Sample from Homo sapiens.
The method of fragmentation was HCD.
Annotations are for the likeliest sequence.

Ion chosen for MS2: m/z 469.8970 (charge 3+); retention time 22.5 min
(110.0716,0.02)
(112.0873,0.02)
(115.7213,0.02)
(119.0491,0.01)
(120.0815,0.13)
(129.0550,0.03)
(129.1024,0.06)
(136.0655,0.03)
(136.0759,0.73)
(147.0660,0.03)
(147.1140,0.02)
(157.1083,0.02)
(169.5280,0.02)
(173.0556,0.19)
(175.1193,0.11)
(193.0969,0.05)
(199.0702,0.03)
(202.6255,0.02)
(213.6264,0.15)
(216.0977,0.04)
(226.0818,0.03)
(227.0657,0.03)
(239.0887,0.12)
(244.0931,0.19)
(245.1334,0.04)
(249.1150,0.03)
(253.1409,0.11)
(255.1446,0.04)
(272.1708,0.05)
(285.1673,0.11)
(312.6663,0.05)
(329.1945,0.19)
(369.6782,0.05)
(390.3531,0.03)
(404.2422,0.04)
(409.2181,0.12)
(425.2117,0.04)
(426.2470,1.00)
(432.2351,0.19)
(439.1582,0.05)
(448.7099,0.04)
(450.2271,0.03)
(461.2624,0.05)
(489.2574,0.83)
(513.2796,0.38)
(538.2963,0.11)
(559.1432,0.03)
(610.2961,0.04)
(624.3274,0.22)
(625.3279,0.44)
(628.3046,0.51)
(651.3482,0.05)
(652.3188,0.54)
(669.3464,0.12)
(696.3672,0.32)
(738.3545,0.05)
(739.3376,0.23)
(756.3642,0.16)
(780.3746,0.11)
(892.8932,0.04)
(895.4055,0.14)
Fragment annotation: 112.0873 = immonium R-NH3, 120.0815 = immonium F, 136.0759 = immonium Y, 157.1083 = y1-H2O, 175.1193 = y1, 213.6264 = y4(2+), 216.0977 = internal QD-CO, 244.0931 = internal QD, 245.1334 = b4(2+), 255.1446 = y2-NH3, 272.1708 = y2, 285.1673 = b2, 329.1945 = y3, 369.6782 = y7-H2O(2+), 404.2422 = a3, 409.2181 = y4-NH3, 426.2470 = y4, 432.2351 = b3, 461.2624 = a4, 489.2574 = b4, 513.2796 = y5, 610.2961 = y6-H2O, 624.3274 = a5, 628.3046 = y6, 652.3188 = b5, 738.3545 = y7-H2O, 739.3376 = y7-NH3, 756.3642 = y7, 780.3746 = b6, 895.4055 = b7
Best candidate: RQFGYQDSPGPR, very high
Modified residues: none
Formula: C61H90N20O19
Theoretical neutral mass: 1406.6691 Da
Mass error: +0.0 ppm
Bonds covered: 10 of 11
Order not shown by the fragments: R1-Q2